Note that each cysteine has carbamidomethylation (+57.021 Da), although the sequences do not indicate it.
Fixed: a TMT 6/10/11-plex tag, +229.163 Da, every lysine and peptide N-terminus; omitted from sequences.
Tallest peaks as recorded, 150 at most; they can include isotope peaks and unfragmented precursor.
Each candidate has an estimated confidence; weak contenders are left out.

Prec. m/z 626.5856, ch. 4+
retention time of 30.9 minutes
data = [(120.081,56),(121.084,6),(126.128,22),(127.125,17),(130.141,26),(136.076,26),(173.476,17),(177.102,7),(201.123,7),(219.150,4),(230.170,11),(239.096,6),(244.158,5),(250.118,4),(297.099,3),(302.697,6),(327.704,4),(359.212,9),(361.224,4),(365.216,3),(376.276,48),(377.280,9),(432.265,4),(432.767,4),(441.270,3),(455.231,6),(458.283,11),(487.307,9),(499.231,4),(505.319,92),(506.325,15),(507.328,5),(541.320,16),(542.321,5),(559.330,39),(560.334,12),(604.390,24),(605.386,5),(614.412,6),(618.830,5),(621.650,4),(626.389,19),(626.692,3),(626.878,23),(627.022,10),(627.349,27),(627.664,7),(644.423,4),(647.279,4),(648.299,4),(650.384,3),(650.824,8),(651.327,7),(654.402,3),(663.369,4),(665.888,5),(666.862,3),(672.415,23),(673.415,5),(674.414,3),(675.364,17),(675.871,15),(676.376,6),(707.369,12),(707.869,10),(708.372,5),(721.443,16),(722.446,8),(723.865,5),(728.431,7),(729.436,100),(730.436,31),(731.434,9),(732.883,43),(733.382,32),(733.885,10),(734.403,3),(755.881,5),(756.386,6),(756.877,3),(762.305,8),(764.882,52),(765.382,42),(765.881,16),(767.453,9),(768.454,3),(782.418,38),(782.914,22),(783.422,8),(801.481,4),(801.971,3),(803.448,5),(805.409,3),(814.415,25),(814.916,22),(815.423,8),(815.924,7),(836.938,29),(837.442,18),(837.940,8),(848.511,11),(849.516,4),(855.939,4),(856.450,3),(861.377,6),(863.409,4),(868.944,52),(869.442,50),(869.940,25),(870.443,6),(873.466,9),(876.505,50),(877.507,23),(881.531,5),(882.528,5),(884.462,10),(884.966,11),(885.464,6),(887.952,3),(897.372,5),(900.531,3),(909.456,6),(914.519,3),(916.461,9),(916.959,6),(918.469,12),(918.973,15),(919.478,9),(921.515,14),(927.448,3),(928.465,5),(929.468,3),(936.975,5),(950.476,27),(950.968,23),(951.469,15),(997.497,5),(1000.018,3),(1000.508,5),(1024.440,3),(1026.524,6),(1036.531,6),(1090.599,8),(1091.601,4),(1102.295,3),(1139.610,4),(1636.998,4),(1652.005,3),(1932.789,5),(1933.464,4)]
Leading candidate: EVTLGFVDLM[+15.9949]RDDYVEK
Conf.: 99%
Theoretical neutral mass: 2502.3082 Da | Error: +2.0 ppm | Backbone bonds with an ion: 14 of 16 | Protein: Ribulose bisphosphate carboxylase large chain (rbcL, P00877) | Stretches of unproven order: M10-R11
Ion assignments: 729.436 b(5), 505.319 y(2), 120.081 immonium F, 868.944 b(13)^2, 764.882 y(10)^2, 876.505 b(6), 869.442 b(13)^2 M+1, 376.276 y(1), 732.883 y(10)-CH4SO^2, 765.382 y(10)^2 M+1, 559.330 b(3), 782.418 y(11)-CH4SO^2, 733.382 y(10)-CH4SO^2 M+1, 730.436 b(5) M+1, 950.476 b(14)^2, 136.076 immonium Y, 130.141 reporter, 814.415 y(11)^2, 869.940 b(13)^2 M+2, 604.390 y(3), 672.415 b(4), 877.507 b(6) M+1, 126.128 reporter, 782.914 y(11)-CH4SO^2 M+1, 814.916 y(11)^2 M+1, 675.364 y(9)-CH4SO^2, 127.125 reporter, 765.881 y(10)^2 M+2, 541.320 b(3)-H2O, 506.325 y(2) M+1, 675.871 y(9)-CH4SO^2 M+1, 560.334 b(3) M+1, 707.369 y(9)^2, 230.170 whole tag, 884.966 y(13)-CH4SO^2 M+1, 848.511 a(6), 458.283 b(2), 884.462 y(13)-CH4SO^2, 733.885 y(10)-CH4SO^2 M+2, 707.869 y(9)^2 M+1, 767.453 y(4), 731.434 b(5) M+2, 359.212 b(1), 377.280 y(1) M+1, 487.307 y(2)-H2O, 916.461 y(13)^2, 650.824 y(8)^2, 1090.599 b(8), 815.423 y(11)^2 M+2, 783.422 y(11)-CH4SO^2 M+2, 651.327 y(8)^2 M+1, 815.924 y(11)^2 M+3, 201.123 int(VT), 916.959 y(13)^2 M+1, 756.386 y(10)-H2O^2 M+1, 121.084 immonium F M+1, 870.443 b(13)^2 M+3, 676.376 y(9)-CH4SO^2 M+2, 302.697 y(3)^2, 885.464 y(13)-CH4SO^2 M+2, 708.372 y(9)^2 M+2, 244.158 y(2)-H2O^2, 755.881 y(10)-H2O^2, 542.321 b(3)-H2O M+1, 618.830 y(8)-CH4SO^2, 673.415 b(4) M+1, 507.328 y(2) M+2, 997.497 y(6), 1091.601 b(8) M+1, 849.516 a(6) M+1, 644.423 a(4), 1000.018 b(15)^2, 674.414 b(4) M+2, 654.402 b(4)-H2O, 768.454 y(4) M+1, 805.409 y(11)-H2O^2, 887.952 y(12)^2

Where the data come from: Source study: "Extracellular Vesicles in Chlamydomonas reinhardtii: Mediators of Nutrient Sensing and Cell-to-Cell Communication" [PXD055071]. The sample comes from Chlamydomonas reinhardtii. Experimental condition: material: extracellular vesicles from culture medium. The protease used was trypsin. Acquisition: HCD on Orbitrap Fusion.